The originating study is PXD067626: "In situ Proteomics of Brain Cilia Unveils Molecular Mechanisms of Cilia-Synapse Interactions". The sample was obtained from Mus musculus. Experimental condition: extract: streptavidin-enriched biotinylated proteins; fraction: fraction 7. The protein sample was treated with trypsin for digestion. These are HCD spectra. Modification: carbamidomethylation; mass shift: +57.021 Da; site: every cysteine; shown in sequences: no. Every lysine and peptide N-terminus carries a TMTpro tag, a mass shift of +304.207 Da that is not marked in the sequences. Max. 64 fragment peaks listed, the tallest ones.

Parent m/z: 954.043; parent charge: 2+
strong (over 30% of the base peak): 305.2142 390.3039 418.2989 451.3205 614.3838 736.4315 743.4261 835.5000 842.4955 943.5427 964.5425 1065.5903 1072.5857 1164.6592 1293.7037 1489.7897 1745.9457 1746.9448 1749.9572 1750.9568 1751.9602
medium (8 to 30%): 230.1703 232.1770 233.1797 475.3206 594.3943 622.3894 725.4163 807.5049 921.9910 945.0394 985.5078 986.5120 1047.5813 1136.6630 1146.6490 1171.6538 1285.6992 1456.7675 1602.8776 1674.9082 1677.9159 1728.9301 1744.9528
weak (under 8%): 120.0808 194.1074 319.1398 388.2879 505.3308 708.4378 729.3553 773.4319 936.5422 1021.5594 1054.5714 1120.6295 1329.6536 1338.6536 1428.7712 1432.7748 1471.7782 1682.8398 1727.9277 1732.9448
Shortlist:
  IGFNVETVEYK	high
Chemical formula: C76[13C]14H141N15[15N]4O25; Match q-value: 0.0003; Precursor neutral mass: 1906.071 Da; Termini: one end was not made by the enzyme
Fragment matches: 120.0808 F immonium | 305.2142 whole tag | 319.1398 internal GFN | 390.3039 a1+ | 418.2989 b1+ | 451.3205 y1+ | 475.3206 b2+ | 594.3943 a3+ | 614.3838 y2+ | 622.3894 b3+ | 708.4378 a4+ | 725.4163 y3-H2O+ | 736.4315 b4+ | 743.4261 y3+ | 807.5049 a5+ | 835.5000 b5+ | 842.4955 y4+ | 936.5422 a6+ | 943.5427 y5+ | 945.0394 prec-H2O++ | 964.5425 b6+ | 1047.5813 b7-H2O+ | 1054.5714 y6-H2O+ | 1065.5903 b7+ | 1072.5857 y6+ | 1136.6630 a8+ | 1146.6490 b8-H2O+ | 1164.6592 b8+ | 1171.6538 y7+ | 1285.6992 y8+ | 1293.7037 b9+ | 1428.7712 a10+ | 1432.7748 y9+ | 1456.7675 b10+ | 1471.7782 y10-H2O+ | 1489.7897 y10+